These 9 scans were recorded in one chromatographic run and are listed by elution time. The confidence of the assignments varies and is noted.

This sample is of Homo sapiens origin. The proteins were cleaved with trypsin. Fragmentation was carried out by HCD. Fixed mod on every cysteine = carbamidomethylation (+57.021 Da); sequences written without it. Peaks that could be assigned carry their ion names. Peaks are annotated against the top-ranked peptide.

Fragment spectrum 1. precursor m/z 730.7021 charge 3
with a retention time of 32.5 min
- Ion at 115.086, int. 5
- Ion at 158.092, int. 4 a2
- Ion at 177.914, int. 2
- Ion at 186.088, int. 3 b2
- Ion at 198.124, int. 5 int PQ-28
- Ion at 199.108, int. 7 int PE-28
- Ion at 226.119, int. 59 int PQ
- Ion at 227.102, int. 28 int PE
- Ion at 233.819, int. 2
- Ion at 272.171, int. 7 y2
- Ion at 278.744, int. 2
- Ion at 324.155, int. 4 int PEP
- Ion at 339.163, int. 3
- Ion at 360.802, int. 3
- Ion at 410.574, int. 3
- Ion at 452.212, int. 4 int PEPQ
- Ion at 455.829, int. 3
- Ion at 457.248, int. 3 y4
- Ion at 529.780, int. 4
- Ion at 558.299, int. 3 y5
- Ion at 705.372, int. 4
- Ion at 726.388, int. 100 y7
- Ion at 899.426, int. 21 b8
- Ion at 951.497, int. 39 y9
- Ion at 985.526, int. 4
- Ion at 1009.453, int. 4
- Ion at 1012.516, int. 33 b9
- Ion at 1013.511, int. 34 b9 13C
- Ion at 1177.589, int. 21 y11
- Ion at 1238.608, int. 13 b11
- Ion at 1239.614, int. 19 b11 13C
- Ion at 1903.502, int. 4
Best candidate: NASRENLNLPEPQPATGQPR picked at isotope +1 (90%)
Modifications: none; Molecular formula: C91H149N31O32; Taxon: Homo sapiens; Order taken from the database: N1-A2, S3-N8, P10-E11, P12-Q13, P14-A15, G17-Q18, P19-R20

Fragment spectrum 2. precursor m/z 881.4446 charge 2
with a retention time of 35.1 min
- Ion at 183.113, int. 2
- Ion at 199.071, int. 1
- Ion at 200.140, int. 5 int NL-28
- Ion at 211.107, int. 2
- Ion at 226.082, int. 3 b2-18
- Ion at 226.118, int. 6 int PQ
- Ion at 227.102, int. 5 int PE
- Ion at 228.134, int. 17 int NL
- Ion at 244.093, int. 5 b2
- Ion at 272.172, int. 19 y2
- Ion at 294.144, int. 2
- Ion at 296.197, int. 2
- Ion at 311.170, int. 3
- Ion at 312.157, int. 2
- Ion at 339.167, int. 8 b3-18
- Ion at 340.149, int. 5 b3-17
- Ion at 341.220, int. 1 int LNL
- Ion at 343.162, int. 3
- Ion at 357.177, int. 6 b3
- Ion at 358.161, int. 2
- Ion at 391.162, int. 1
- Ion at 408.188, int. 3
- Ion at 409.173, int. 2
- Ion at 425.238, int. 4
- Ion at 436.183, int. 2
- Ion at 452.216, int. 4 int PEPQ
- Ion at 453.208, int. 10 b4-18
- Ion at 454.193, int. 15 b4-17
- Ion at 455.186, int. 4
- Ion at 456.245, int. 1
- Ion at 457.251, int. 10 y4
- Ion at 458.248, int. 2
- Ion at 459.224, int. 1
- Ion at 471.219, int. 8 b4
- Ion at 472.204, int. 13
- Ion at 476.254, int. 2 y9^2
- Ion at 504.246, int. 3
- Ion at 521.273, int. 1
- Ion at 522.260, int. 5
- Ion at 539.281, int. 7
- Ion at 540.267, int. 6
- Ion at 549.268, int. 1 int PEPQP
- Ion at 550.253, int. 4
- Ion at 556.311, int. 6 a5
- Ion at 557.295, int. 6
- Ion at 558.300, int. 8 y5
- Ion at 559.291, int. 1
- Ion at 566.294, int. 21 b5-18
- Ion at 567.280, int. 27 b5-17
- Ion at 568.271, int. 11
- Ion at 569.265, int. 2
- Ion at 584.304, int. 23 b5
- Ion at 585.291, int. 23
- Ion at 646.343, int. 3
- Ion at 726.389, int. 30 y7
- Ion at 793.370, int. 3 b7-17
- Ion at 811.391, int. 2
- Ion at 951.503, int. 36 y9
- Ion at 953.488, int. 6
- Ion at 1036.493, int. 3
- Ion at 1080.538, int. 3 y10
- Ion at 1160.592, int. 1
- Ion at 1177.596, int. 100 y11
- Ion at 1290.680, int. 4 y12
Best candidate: ENLNLPEPQPATGQPR picked at isotope +1 (80%); ENLN(+0.98)LPEPQPATGQPR (5%)
Taxon: Homo sapiens

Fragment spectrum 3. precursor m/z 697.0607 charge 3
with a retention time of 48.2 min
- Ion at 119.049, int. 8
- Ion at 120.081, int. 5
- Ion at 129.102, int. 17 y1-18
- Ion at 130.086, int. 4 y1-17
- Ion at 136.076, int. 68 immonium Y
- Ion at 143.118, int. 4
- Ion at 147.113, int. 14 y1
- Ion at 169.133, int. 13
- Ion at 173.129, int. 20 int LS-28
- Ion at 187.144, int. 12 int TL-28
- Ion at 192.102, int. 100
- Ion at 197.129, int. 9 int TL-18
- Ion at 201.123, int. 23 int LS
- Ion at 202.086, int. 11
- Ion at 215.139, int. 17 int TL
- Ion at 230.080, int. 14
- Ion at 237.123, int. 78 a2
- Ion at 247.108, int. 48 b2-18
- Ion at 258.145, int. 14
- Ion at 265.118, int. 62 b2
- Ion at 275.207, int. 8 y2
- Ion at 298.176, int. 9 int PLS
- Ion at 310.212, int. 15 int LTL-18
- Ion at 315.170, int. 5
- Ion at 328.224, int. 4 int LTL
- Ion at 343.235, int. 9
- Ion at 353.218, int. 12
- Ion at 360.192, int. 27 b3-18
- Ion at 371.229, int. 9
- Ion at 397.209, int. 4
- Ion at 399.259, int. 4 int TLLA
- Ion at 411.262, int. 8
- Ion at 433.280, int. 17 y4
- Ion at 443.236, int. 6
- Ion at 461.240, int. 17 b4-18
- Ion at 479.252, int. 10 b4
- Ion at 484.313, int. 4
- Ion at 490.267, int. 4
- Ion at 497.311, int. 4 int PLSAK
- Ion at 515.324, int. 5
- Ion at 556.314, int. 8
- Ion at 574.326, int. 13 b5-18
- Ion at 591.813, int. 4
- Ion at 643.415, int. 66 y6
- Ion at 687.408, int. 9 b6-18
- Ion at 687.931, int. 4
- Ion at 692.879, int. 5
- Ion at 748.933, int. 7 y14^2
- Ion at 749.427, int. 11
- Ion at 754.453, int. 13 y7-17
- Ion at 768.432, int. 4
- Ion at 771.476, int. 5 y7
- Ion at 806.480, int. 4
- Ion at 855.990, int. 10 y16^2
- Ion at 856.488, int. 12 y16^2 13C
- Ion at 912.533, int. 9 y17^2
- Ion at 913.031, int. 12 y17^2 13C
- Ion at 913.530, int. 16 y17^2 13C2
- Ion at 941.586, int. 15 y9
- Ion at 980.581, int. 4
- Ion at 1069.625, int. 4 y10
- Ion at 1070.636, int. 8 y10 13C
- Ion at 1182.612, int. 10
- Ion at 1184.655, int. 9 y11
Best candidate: YTLTLLAQDQGLQPLSAKK picked at isotope +1 (80%); YTLTLLAQ(+0.98)DQGLQPLSAKK (10%); something unlisted (10%)
Taxon: Homo sapiens

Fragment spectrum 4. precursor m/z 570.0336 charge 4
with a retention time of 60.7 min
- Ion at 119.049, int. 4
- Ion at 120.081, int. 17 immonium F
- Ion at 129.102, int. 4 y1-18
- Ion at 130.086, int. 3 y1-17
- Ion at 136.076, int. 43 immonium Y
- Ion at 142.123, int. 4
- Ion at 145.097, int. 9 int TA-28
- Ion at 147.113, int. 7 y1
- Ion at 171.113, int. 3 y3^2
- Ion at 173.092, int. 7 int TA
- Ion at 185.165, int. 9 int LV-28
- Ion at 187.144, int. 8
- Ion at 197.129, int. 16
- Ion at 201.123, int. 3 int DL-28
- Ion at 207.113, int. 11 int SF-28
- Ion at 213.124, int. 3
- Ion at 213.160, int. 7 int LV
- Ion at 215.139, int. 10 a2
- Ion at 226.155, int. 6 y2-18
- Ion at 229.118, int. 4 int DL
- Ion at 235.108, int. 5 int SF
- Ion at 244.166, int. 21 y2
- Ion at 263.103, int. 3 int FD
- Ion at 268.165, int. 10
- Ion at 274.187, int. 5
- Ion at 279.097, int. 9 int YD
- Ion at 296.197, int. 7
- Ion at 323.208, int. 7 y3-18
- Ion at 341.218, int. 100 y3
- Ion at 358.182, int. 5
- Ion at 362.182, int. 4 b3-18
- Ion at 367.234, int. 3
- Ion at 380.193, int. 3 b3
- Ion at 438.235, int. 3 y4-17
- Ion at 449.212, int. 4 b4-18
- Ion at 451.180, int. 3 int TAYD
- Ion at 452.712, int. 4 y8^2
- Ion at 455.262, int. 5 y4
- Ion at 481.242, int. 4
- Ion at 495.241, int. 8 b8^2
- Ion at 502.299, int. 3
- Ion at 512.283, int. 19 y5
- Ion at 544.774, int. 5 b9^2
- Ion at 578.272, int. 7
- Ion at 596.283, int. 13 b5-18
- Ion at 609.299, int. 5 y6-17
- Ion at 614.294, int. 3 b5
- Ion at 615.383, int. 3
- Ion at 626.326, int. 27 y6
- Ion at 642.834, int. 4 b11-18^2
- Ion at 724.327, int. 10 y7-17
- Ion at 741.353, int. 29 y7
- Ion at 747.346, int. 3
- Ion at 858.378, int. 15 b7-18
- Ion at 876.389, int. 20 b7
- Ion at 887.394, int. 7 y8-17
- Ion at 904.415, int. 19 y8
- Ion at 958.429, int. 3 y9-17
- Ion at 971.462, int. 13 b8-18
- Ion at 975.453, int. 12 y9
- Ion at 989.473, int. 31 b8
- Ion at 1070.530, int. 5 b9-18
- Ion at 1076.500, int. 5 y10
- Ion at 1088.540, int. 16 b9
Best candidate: EIHSFFDLVLTAYDNGNPPK (99%)
Modifications: none; Molecular formula: C105H153N25O32; Precursor mass error: -2.7 ppm; Taxon: Homo sapiens; Order taken from the database: E1-H3, S4-F5, F6-D7

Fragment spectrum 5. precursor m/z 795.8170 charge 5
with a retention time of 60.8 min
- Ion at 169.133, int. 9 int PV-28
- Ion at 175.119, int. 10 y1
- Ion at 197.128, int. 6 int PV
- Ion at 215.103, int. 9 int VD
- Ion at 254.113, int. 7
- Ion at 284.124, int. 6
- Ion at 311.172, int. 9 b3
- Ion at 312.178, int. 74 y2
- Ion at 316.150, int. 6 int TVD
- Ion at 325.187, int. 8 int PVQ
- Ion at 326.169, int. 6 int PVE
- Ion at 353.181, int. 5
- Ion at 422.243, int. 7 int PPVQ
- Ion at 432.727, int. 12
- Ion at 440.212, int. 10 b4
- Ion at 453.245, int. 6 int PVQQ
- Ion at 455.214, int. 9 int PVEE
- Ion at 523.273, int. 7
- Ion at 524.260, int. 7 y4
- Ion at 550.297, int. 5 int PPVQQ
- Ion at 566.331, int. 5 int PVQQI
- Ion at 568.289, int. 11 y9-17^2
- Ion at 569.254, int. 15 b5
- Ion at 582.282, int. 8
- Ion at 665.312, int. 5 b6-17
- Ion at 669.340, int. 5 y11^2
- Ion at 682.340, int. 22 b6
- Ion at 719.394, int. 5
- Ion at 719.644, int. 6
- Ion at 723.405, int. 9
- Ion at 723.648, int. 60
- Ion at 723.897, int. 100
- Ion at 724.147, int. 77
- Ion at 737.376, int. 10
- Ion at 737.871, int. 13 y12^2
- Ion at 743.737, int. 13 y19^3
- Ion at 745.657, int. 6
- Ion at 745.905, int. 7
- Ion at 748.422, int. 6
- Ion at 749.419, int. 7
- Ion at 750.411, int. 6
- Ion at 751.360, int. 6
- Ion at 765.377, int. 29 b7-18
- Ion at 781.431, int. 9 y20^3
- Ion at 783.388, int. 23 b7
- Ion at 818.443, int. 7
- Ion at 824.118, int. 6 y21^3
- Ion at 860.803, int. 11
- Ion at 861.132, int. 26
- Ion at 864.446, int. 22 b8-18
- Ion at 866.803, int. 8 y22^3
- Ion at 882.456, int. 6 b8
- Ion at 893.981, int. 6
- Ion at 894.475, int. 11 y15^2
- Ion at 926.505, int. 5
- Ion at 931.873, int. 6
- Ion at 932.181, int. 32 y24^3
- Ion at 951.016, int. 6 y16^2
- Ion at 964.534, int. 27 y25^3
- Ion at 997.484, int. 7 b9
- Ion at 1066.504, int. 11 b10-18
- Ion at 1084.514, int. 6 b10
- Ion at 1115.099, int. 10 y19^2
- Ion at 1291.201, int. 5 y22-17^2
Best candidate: NPVEELTVDSPPVQQISQLLSLLHQGQFQPKPN(+0.98)HR (55%); NPVEELTVDSPPVQQISQLLSLLHQ(+0.98)GQFQPKPNHR (15%); NPVEELTVDSPPVQQISQLLSLLHQGQFQ(+0.98)PKPNHR (15%); NPVEELTVDSPPVQQISQLLSLLHQGQ(+0.98)FQPKPNHR (10%)
Taxon: Homo sapiens

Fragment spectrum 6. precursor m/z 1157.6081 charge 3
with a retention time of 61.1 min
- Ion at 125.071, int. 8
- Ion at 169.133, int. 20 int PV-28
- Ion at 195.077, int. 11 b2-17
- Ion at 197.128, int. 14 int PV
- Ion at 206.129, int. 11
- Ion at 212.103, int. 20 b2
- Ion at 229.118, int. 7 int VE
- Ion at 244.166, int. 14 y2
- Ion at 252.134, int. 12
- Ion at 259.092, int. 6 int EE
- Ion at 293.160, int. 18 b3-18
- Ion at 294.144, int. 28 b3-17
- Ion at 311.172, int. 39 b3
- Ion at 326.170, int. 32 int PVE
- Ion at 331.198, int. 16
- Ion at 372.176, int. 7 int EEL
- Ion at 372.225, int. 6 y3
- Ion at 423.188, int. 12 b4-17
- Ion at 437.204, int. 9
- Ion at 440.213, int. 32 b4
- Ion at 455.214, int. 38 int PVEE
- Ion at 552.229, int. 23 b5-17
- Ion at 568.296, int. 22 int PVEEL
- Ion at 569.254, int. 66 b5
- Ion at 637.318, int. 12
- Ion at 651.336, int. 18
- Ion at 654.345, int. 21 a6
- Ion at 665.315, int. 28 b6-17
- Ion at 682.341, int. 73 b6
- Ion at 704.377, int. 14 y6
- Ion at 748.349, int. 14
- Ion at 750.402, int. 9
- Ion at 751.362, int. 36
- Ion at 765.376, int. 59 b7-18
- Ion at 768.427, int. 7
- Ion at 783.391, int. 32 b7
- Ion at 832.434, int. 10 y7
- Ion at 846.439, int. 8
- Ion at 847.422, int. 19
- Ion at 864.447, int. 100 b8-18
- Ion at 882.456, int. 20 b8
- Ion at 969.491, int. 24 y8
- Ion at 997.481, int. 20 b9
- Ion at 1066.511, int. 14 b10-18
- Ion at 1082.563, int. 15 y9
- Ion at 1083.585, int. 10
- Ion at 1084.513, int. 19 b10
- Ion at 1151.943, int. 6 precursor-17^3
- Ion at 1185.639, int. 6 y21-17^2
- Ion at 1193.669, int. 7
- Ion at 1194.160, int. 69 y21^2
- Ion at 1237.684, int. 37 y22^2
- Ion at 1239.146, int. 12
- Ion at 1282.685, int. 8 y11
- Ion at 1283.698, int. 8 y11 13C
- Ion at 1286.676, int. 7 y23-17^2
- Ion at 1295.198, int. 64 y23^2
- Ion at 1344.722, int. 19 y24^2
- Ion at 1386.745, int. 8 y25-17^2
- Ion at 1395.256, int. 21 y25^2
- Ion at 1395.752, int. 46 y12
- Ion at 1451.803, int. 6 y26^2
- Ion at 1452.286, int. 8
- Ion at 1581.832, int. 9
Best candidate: NPVEELTVDSPPVQQ(+0.98)ISQLLSLLHQGQFQPK (35%); NPVEELTVDSPPVQ(+0.98)QISQLLSLLHQGQFQPK (30%); NPVEELTVDSPPVQQISQ(+0.98)LLSLLHQGQFQPK (30%)
Taxon: Homo sapiens

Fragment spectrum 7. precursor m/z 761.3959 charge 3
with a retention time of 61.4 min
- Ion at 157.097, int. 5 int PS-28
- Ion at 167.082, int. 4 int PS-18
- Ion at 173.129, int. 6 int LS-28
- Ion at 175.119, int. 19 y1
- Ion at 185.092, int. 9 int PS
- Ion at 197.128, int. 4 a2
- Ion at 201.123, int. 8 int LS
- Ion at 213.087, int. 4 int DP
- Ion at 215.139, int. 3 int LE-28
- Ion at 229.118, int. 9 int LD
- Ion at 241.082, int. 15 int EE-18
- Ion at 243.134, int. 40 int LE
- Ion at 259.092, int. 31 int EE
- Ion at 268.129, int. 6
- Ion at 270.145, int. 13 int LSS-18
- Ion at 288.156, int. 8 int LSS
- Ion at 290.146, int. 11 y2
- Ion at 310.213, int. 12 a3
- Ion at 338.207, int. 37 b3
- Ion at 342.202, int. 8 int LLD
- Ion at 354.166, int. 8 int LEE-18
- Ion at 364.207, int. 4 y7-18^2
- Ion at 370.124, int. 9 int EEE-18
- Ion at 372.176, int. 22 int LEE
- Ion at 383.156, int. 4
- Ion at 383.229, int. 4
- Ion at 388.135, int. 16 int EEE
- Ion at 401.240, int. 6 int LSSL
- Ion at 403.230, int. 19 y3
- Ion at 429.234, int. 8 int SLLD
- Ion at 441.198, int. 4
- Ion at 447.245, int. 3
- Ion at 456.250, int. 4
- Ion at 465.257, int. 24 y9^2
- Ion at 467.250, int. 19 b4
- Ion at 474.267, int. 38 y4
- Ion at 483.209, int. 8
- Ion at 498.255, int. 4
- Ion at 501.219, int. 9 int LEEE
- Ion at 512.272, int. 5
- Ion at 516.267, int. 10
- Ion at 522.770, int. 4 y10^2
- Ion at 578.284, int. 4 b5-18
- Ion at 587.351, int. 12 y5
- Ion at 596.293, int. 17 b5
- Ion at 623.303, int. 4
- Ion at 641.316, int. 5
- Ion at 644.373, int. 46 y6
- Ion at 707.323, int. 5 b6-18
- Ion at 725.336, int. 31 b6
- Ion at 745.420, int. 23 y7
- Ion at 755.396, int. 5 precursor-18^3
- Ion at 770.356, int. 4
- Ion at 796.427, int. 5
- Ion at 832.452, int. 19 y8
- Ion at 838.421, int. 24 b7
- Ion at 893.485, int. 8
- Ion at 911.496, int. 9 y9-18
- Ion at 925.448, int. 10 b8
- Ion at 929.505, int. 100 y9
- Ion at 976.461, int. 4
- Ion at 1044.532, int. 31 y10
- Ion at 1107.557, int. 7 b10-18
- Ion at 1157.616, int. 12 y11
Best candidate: (-17.03)-QLLEEELSSLLDPSTGLALDR (99%)
Modifications: cyclisation to pyroglutamate on the N-terminus; Molecular formula: C99H164N24O37; Precursor mass error: -1.3 ppm; Taxon: Homo sapiens; Order taken from the database: Q1-L3, S9-L10

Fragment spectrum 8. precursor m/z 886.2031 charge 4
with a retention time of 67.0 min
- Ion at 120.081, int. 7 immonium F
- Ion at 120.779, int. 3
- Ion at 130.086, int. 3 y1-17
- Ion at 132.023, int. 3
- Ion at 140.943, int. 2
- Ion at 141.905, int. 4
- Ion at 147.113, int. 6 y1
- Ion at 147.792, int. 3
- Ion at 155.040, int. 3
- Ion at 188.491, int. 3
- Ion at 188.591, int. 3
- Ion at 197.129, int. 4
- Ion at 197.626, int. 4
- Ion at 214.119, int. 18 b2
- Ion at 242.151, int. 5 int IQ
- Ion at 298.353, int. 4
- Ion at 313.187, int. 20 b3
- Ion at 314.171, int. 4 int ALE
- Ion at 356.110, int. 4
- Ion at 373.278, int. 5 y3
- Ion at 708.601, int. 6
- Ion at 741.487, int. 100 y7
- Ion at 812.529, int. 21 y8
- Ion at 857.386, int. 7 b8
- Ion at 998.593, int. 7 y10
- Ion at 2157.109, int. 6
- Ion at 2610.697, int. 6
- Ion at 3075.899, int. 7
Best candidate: VNVLDSNDNSPAFAESSLALEIQEDAAPGTLLIK (60%); something unlisted (40%)

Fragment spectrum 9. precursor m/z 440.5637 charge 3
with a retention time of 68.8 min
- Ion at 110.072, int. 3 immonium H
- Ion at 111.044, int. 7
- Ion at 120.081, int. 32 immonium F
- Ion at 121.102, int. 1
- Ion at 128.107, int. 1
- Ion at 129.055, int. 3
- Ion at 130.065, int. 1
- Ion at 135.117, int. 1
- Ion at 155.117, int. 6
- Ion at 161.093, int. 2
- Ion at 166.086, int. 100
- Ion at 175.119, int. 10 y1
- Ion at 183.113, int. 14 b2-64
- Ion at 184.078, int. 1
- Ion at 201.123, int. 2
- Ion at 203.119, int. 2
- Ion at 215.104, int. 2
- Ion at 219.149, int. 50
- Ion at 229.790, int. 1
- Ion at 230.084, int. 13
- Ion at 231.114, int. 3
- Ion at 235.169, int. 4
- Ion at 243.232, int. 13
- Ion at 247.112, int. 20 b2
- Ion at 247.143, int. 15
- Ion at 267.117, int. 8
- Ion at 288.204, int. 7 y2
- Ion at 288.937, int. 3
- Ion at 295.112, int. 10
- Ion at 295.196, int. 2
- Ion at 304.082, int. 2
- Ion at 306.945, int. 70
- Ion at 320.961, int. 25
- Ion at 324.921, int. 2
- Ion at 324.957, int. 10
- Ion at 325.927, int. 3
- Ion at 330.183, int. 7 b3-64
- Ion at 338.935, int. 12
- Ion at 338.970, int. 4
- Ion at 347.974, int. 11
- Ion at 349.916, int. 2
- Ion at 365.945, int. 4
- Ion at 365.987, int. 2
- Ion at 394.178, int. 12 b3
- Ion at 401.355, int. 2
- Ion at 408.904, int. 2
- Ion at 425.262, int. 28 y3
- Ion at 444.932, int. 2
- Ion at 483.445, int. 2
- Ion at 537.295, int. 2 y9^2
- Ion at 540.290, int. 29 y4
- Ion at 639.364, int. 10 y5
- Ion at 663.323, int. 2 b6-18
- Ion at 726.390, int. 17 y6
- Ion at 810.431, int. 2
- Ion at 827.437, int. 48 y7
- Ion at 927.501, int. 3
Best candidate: VM(+15.99)FVTSVDHLR (99%)
Modifications: oxidation on M2; Molecular formula: C58H94N16O17S; Precursor mass error: -0.8 ppm; Taxon: Homo sapiens; Order taken from the database: V1-M2